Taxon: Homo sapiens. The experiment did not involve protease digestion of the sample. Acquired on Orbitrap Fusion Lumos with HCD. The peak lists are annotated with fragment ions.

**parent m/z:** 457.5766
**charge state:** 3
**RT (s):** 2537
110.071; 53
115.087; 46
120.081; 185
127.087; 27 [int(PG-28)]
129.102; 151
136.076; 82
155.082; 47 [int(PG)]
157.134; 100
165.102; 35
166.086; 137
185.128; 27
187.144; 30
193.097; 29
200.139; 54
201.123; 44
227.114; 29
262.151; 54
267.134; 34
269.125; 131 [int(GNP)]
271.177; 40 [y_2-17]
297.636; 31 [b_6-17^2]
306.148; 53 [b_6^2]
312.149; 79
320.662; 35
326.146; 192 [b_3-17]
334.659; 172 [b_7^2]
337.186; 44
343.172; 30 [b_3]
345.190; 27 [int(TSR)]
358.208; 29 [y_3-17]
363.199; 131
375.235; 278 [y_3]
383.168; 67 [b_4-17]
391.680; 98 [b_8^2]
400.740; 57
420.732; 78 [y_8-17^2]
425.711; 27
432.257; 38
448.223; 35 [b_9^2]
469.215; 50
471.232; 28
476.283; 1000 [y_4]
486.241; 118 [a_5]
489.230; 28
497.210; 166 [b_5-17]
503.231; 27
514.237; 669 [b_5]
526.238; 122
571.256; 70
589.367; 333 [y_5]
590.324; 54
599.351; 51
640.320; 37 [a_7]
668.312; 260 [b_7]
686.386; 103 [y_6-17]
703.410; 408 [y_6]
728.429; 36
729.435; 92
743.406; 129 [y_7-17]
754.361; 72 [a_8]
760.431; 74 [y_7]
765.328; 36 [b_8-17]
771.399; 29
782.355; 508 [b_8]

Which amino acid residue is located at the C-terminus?
L/I, that is, leucine or isoleucine.

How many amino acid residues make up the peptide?
It has 13 residues.

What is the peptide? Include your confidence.
ADRGNPGNITSRL
P(correct): 99%
Next best: none in contention

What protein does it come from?
3-ketoacyl-CoA thiolase, peroxisomal (ACAA1, P09110), residues 156 to 168.

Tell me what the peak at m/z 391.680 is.
The ion observed at m/z 391.680 is b_8^2. It represents the first 8 residues (ADRGNPGN), charge 2+.

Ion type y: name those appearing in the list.
y3, y4, y5, y6 and y7.